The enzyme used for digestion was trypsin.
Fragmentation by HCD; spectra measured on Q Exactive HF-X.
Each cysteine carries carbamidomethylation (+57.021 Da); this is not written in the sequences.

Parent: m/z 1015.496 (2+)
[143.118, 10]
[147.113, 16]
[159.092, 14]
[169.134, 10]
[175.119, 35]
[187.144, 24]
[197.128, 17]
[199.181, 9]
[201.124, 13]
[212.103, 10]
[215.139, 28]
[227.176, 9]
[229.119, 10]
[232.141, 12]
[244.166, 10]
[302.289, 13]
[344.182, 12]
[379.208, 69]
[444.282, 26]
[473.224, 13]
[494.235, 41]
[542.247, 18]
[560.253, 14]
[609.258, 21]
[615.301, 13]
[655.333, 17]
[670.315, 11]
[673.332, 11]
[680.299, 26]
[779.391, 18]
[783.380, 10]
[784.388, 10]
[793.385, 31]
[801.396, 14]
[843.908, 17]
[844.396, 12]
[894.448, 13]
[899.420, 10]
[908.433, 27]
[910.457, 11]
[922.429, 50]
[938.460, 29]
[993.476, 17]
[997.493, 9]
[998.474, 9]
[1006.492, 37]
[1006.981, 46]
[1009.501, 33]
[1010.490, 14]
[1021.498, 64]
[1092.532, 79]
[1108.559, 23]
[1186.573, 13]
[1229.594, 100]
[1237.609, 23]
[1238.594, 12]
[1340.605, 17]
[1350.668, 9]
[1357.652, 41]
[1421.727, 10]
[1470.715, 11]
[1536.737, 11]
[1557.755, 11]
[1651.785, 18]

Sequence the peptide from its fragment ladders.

Precursor at m/z 1015.496 and 2+, hence neutral mass 2028.977 Da.

Stepping through the y ions from the C-terminus, beginning from water plus a proton (19.018):
y1 175.119: +156.101 = R
y2 232.141: +57.022 = G
y3 379.208: +147.067 = F
y4 494.235: +115.027 = D
y5 609.258: +115.023 = D
y6 680.299: +71.041 = A
y7 793.385: +113.086 = L/I
y8 922.429: +129.044 = E
y9 1021.498: +99.069 = V
y10 1092.532: +71.034 = A
y11 1229.594: +137.062 = H
y12 1357.652: +128.058 = Q
y14 1557.755: +200.103 = a gap (could be L/I + S, or T + V, in either order)
From the final y ion to the full peptide (MH+): 472.23 = a gap of unknown composition

Take a proton (1.007) as the start and read the b series from the N-terminus:
b2 215.139: +214.132 = a gap (could be L/I + T, in either order)
b3 344.182: +129.043 = E
b4 473.224: +129.042 = E
b5 560.253: +87.029 = S
b6 673.332: +113.079 = L/I
b7 801.396: +128.064 = Q
b8 938.460: +137.064 = H
b9 1009.501: +71.041 = A
b10 1108.559: +99.058 = V
b11 1237.609: +129.050 = E
b13 1421.727: +184.118 = a gap (could be A + L/I, in either order)
b14 1536.737: +115.010 = D

Partial sequence: <gap 214.132>EESLQHAVELADDFGR. L is written for L/I.

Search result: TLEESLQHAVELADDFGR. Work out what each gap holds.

TL weighs 214.132, for the gap of 214.132.
Peptide mass: 2028.975 Da (calculated).

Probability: 99%
Marked peaks:
175.119,y1
187.144,a2
197.128,b2-H2O
201.124,int(SL)
215.139,b2
229.119,int(VE)
232.141,y2
344.182,b3
379.208,y3
473.224,b4
494.235,y4
542.247,b5-H2O
560.253,b5
609.258,y5
615.301,y11 2+
655.333,b6-H2O
670.315,y12-H2O 2+
673.332,b6
680.299,y6
779.391,y14 2+
783.380,b7-H2O
793.385,y7
801.396,b7
843.908,y15 2+
899.420,y16-H2O 2+
908.433,y16 2+
910.457,a8
922.429,y8
938.460,b8
1006.492,parent-H2O 2+
1006.981,parent-NH3 2+
1009.501,b9
1021.498,y9
1092.532,y10
1108.559,b10
1229.594,y11
1237.609,b11
1340.605,y12-NH3
1350.668,b12
1357.652,y12
1421.727,b13
1470.715,y13
1536.737,b14
1557.755,y14
1651.785,b15